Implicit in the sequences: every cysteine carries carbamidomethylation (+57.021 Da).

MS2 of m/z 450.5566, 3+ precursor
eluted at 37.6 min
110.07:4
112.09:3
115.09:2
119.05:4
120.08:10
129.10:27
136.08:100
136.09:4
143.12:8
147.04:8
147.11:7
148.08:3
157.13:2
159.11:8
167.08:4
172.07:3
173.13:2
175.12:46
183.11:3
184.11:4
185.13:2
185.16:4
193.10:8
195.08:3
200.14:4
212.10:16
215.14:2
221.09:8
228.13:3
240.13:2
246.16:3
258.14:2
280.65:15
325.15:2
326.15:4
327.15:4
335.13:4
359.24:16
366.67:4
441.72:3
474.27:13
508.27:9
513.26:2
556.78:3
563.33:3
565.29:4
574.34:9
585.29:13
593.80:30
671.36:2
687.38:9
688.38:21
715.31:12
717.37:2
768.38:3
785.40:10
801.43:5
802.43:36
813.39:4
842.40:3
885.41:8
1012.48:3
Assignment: YGNLGLGDRNDR
P(correct): 99%
Chemical formula: C55H88N20O20
Error: -0.3 ppm
Explained intensity: 49%
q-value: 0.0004
Protein match: Ultraviolet-B receptor UVR8 (A0A3Q7GJR0)
Species: Solanum lycopersicum
Neutral mass: 1348.648 Da
Peak identities:
imm Y: 136.08
y1: 175.12
y11^2: 593.80
y4^2: 280.65
y11-17^2: 585.29
y6-17: 715.31
y9^2: 508.27
y8-17: 885.41
a2: 193.10
b2: 221.09
y6^2: 366.67
y10^2: 565.29
internal NL-28: 200.14
b3: 335.13
imm R-17: 112.09
internal GN: 172.07
internal NL: 228.13
y10-17^2: 556.78

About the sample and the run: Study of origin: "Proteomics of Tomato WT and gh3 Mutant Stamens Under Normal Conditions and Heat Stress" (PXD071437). Organism: Solanum lycopersicum. Sample details: strain: Micro-Tom; material: stamens from 10 mm floral buds. Protein digestion was performed with trypsin. These spectra were measured on Q Exactive.